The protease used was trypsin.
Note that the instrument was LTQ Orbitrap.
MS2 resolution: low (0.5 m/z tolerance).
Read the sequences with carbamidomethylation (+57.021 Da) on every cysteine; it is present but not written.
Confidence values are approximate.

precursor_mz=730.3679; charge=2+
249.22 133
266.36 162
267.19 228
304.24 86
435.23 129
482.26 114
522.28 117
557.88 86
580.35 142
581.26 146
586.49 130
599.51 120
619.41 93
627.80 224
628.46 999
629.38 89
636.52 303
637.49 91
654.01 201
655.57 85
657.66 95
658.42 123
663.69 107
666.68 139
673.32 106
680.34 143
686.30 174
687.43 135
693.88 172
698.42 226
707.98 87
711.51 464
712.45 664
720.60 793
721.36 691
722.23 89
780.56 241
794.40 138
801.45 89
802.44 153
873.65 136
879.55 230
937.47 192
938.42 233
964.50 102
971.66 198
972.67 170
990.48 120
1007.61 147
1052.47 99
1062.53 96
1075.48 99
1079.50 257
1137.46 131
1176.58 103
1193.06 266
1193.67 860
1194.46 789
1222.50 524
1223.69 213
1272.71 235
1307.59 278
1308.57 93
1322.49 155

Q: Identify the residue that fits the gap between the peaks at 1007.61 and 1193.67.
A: The gap amounts to 186.06; the matching residue is tryptophan (W) at residue mass 186.08.

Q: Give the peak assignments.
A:
y10: 1193.67
b11: 1307.59
b9: 1079.50
y7: 780.56
y8: 879.55
b2: 267.19
y2: 266.36
y9: 1007.61
b4: 581.26
b5: 680.34
b6: 794.40
y2-NH3 or b2-H2O: 249.22
b3-H2O: 435.23
b10-H2O: 1176.58
b8: 964.50
b9-NH3: 1062.53
b11 isotope: 1308.57

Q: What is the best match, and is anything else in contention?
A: HEWQVNGLDDIK(+6) (prob. 99%)

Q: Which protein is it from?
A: Cofilin-2 (Cfl2, P45591), residues 133 to 144.

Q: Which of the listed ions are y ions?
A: y2, y7, y8, y9 and y10.

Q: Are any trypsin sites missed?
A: Missed sites: 0.